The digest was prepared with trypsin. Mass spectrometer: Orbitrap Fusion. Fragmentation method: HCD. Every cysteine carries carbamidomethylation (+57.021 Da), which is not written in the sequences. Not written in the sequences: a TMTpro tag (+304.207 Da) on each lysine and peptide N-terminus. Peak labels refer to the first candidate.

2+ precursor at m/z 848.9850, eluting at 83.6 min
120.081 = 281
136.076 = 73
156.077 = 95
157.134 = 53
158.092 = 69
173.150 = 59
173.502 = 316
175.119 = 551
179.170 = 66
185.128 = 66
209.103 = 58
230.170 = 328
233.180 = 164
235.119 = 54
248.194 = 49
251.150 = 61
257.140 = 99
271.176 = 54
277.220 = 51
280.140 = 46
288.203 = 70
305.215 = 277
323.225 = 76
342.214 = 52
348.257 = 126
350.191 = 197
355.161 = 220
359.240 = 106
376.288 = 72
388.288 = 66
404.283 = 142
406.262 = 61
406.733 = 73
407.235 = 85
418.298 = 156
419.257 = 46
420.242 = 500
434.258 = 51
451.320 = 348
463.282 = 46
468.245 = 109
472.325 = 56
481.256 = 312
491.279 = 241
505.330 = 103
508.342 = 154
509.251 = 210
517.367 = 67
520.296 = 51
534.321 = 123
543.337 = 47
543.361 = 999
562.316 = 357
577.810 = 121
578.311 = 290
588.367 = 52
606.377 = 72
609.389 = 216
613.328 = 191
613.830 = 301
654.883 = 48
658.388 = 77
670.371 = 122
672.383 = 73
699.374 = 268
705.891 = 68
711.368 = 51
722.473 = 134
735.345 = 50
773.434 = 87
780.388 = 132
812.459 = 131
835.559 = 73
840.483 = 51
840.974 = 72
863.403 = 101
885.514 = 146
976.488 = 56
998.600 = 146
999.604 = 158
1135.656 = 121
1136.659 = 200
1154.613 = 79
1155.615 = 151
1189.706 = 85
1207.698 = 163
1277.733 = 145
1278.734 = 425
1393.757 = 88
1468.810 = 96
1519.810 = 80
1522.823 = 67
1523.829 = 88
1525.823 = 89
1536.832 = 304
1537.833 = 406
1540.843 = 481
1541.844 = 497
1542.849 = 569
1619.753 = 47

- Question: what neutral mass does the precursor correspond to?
  Neutral mass: 1695.955 Da; formula: (m/z − 1.00728) × 2.

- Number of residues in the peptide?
  Residue count: 13.

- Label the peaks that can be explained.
  y5+ (543.361); y1+ (175.119); b1+ (420.242); b3+ (562.316); whole tag (305.215); b4+ (699.374); b2+ (491.279); b9++ (613.328); y9+ isotope (999.604); y8+ (885.514); y9+ (998.600); y12+ (1277.733); b5+ (812.459); a3+ (534.321); y10+ (1135.656); b8++ (577.810); y3+ (359.240); b8+ (1154.613); y6+ (658.388); y2+ (288.203); y1-NH3+ (158.092); y4+ (472.325); y2-NH3+ (271.176); y3-NH3+ (342.214); b7++ (520.296); y8-H2O++ (434.258); int. AAH (280.140)

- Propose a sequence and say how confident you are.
    DAAHLLNDALAIR	0.99